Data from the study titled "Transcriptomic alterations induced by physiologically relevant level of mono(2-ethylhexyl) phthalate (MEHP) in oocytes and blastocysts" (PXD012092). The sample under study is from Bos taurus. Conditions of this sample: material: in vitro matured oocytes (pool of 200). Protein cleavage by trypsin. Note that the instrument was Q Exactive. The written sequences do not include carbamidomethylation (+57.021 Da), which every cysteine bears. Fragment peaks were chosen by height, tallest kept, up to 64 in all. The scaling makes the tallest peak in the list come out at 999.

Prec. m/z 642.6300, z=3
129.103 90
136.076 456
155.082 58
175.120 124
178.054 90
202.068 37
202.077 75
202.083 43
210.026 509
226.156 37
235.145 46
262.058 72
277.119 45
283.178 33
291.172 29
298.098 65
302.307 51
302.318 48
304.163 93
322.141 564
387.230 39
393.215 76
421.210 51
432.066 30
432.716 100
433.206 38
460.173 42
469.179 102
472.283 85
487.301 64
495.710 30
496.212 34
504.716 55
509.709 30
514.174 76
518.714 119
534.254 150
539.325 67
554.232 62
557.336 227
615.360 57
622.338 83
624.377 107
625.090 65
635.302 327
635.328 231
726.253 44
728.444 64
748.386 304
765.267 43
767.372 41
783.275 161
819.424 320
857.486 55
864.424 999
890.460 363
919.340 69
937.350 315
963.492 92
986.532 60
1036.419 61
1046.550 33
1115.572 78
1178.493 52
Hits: {"CHSEPDGPGVAALTTEER": 0.99}
Formula: C78H124N24O31S
Calculated monoisotopic mass: 1924.8585 Da
Precursor error: +5.0 ppm
Explained intensity: 37%
Bond coverage: 14 of 17
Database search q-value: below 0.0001
Protein: Peroxisomal carnitine O-octanoyltransferase (CROT, O19094)
Location: 228-245
Organism: Bos taurus
Neutral mass: 1924.868 Da
Order not shown by the fragments: C1-H2, S3-E4, P5-D6
Interpreted peaks:
175.120	y1
298.098	b2
304.163	y2
433.206	y3
460.173	b9-H2O++
469.179	b9++
509.709	b10-H2O++
514.174	b4
518.714	b10++
534.254	y4
554.232	b11++
635.302	y5
726.253	b6
748.386	y6
765.267	b7-H2O
783.275	b7
819.424	y7
890.460	y8
919.340	b9-H2O
937.350	b9
1036.419	b10
1046.550	y10
1178.493	b12